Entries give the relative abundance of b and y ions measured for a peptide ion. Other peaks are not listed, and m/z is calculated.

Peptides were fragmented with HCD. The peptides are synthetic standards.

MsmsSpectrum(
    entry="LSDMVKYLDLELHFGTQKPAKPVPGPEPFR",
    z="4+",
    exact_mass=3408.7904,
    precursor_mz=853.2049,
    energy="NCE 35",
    ions=[(175.119,155,"y1"),(201.123,156,"b2"),(316.150,444,"b3"),(323.171,70,"y5++"),(400.208,344,"y7++"),(419.240,216,"y3"),(447.191,124,"b4"),(498.269,41,"y9++"),(533.268,34,"b9++"),(546.259,97,"b5"),(562.317,77,"y10++"),(645.336,102,"y5"),(674.354,36,"b6"),(702.357,198,"y6"),(779.403,44,"b13++"),(799.410,999,"y7"),(837.417,84,"b7"),(853.473,582,"y16++"),(858.467,92,"y23+++"),(898.478,82,"y8"),(927.007,75,"y17++"),(950.502,39,"b8"),(995.531,673,"y9"),(995.536,673,"y18++"),(1052.078,47,"y19++"),(1065.529,74,"b9"),(1291.716,164,"y12"),(1420.739,51,"b12")]
)

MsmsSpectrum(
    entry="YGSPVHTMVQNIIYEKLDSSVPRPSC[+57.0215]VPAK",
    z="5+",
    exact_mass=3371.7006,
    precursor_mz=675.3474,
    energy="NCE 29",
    ions=[(147.113,239,"y1"),(218.150,36,"y2"),(221.092,682,"b2"),(308.124,191,"b3"),(315.203,382,"y3"),(321.156,85,"b6++"),(371.680,47,"b7++"),(486.734,42,"b9++"),(504.245,61,"b5"),(506.274,78,"y9++"),(547.631,132,"y15+++"),(550.763,103,"b10++"),(555.808,36,"y10++"),(574.302,58,"y5"),(590.645,84,"y16+++"),(607.785,270,"b11++"),(642.840,263,"y12++"),(645.000,560,"y17+++"),(664.327,140,"b12++"),(682.694,999,"y18+++"),(700.354,437,"y13++"),(720.389,216,"y19+++"),(720.869,54,"b13++"),(756.896,500,"y14++"),(758.403,538,"y20+++"),(801.090,257,"y21+++"),(820.943,264,"y15++"),(834.112,143,"y22+++"),(877.793,85,"y23+++"),(885.464,245,"y16++"),(911.475,219,"y24+++"),(957.161,95,"y25+++"),(966.996,404,"y17++"),(1011.540,77,"y9"),(1023.538,223,"y18++")]
)

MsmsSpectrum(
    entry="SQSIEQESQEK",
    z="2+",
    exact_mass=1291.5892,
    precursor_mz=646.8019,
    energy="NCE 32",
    ions=[(147.113,44,"y1"),(216.098,776,"b2"),(276.155,65,"y2"),(303.130,238,"b3"),(404.214,48,"y3"),(416.214,16,"b4"),(439.199,6,"y7++"),(491.246,271,"y4"),(495.741,8,"y8++"),(545.257,18,"b5"),(620.289,199,"y5"),(673.315,9,"b6"),(748.347,230,"y6"),(802.358,17,"b7"),(877.390,634,"y7"),(990.474,280,"y8"),(1077.506,999,"y9")]
)